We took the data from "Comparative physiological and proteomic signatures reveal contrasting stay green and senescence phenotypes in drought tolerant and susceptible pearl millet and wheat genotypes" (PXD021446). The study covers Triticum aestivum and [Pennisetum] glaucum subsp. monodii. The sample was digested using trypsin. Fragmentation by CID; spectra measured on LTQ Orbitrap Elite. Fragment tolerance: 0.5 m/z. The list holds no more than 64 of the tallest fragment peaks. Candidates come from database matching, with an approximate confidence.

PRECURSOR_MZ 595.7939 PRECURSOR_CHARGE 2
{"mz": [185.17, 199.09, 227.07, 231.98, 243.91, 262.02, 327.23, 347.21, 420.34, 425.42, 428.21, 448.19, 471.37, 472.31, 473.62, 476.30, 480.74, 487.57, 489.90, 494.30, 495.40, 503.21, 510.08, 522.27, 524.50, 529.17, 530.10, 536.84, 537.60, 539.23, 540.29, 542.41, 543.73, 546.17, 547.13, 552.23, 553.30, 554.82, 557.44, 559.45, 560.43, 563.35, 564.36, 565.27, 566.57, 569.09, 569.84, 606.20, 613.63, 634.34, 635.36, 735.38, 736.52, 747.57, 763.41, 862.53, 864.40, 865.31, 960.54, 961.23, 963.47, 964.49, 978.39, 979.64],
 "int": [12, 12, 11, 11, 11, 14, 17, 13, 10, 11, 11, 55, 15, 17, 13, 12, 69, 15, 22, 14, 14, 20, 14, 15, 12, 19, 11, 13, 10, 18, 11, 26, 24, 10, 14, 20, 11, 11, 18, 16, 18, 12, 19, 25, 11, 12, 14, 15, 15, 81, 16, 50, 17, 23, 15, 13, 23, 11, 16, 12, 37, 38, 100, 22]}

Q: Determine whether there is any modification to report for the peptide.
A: Negative.

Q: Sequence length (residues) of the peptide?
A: Length: 10 residues.

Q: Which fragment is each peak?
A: y3 +DGR = 347.21, y4 +T = 448.19, y5 +W = 634.34, y6 +T = 735.38, y7 +E = 864.40, y8 +N = 978.39, y8^2 = 489.90, b3 +VLN = 327.23, y8-H2O^2 = 480.74, b5-H2O = 539.23, a2 = 185.17, a4 = 428.21, y5 isotope = 635.36, y6 isotope = 736.52, y7 isotope = 865.31

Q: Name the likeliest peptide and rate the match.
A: VLNETWTDGR
ID confidence: secure
Other contenders: none found

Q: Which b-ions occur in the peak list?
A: b3.